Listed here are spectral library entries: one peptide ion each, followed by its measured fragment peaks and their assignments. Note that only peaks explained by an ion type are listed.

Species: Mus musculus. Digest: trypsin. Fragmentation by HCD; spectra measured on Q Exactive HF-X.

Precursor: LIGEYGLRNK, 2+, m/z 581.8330
<pre>
[84.045]=7 [imm. E-18]
[84.081]=22 [imm. K-17]
[86.097]=100 [imm. L/I]
[102.055]=6 [imm. E]
[129.102]=42 [y1-18]
[130.086]=8 [y1-17]
[136.075]=8 [imm. Y]
[143.118]=5 [IG-28 internal]
[147.113]=11 [y1]
[171.113]=5 [IG internal]
[187.072]=4 [GE internal]
[199.180]=98 [a2]
[227.175]=22 [b2]
[284.196]=6 [b3]
[300.158]=6 [IGE internal]
[375.714]=6 [y6^2]
[413.241]=4 [b4]
[468.748]=22 [y8^2]
[525.289]=17 [y9^2]
[587.363]=15 [y5]
[633.321]=21 [b6]
[750.429]=22 [y6]
[879.465]=5 [y7]
[918.479]=3 [y8-18]
[919.469]=4 [y8-17]
[936.488]=58 [y8]
[1049.566]=4 [y9]
</pre>
Certainty: 0.99

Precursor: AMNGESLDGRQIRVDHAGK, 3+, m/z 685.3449
<pre>
[147.113]=16 [y1]
[175.090]=42 [a2]
[186.123]=24 [y2-18]
[203.085]=14 [b2]
[204.135]=14 [y2]
[275.170]=12 [y3]
[317.128]=12 [b3]
[412.222]=18 [y4]
[618.844]=32 [y11^2]
[679.335]=31 [p-18^3]
[776.412]=21 [y14^2]
[821.896]=23 [b15^2]
[840.930]=15 [y15^2]
[860.444]=13 [y16-18^2]
[869.443]=30 [y16^2]
[917.466]=21 [y17-18^2]
[926.468]=100 [y17^2]
</pre>
Certainty: 0.99

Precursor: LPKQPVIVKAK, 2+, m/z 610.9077
<pre>
[86.097]=13 [imm. L/I]
[129.102]=100 [y1-18]
[130.087]=9 [y1-17]
[147.113]=17 [y1]
[183.149]=9 [a2]
[211.143]=6 [b2]
[218.150]=12 [y2]
[339.238]=8 [b3]
[346.245]=7 [y3]
[467.301]=14 [b4]
[505.840]=8 [y9^2]
[554.363]=23 [y10^2]
[754.516]=36 [y7]
[865.546]=8 [y8-17]
[882.566]=6 [y8]
</pre>
Certainty: 0.99

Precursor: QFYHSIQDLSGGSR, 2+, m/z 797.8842
<pre>
[110.071]=19 [imm. H]
[120.081]=2 [imm. F]
[136.075]=10 [imm. Y]
[175.119]=4 [y1]
[225.098]=5 [HS internal]
[248.139]=13 [a2]
[258.123]=12 [b2-18]
[273.134]=5 [YH-28 internal]
[276.134]=14 [b2]
[301.129]=9 [YH internal]
[376.195]=7 [y4]
[388.162]=2 [YHS internal]
[421.187]=11 [b3-18]
[439.198]=11 [b3]
[446.195]=1 [y5-17]
[448.197]=2 [FYH internal]
[463.227]=11 [y5]
[558.241]=5 [b4-18]
[559.228]=13 [b4-17]
[569.782]=10 [y11-18^2]
[576.315]=27 [y6]
[578.789]=25 [y11^2]
[645.274]=3 [b5-18]
[646.262]=10 [b5-17]
[651.312]=5 [y12-18^2]
[660.319]=12 [y12^2]
[663.286]=4 [b5]
[691.336]=12 [y7]
[733.850]=5 [y13^2]
[758.359]=3 [b6-18]
[759.345]=3 [b6-17]
[788.877]=64 [p-18^2]
[789.374]=100 [p-17^2]
[801.378]=2 [y8-18]
[819.395]=29 [y8]
[887.404]=3 [b7-17]
[932.479]=23 [y9]
[1019.510]=73 [y10]
[1115.507]=2 [b9-17]
[1156.569]=35 [y11]
[1319.632]=17 [y12]
</pre>
Certainty: 0.99

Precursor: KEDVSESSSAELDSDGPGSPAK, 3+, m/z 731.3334
<pre>
[159.076]=4 [SA internal]
[169.097]=4 [PA internal]
[175.072]=4 [SS internal]
[201.087]=11 [AE internal]
[201.123]=4 [y2-17]
[217.082]=6 [SE internal]
[218.150]=7 [y2]
[229.118]=7 [LD internal]
[288.120]=6 [SAE internal]
[315.202]=59 [y3]
[388.180]=4 [b7^2]
[402.236]=13 [y4]
[431.179]=4 [EDVS internal]
[457.199]=12 [y10-17^2]
[459.257]=5 [y5]
[466.205]=9 [b9-18^2]
[472.241]=17 [b4]
[501.724]=8 [b10-18^2]
[556.309]=26 [y6]
[559.276]=6 [b5]
[575.245]=7 [b11^2]
[595.319]=5 [y7-18]
[613.329]=66 [y7]
[688.315]=23 [b6]
[710.351]=5 [y8-18]
[728.356]=27 [y8]
[757.336]=6 [b7-18]
[775.346]=10 [b7]
[797.381]=8 [y9-18]
[815.389]=60 [y9]
[844.365]=8 [b8-18]
[862.377]=11 [b8]
[912.405]=16 [y10-18]
[930.414]=100 [y10]
[949.414]=21 [b9]
[992.456]=5 [a10]
[1002.437]=10 [b10-18]
[1020.446]=32 [b10]
[1025.492]=6 [y11-18]
[1026.483]=4 [y11-17]
[1043.500]=38 [y11]
[1131.479]=9 [b11-18]
[1149.490]=71 [b11]
[1172.536]=18 [y12]
[1243.573]=4 [y13]
[1244.581]=5 [y13 M+1]
[1262.578]=6 [b12]
</pre>
Certainty: 0.99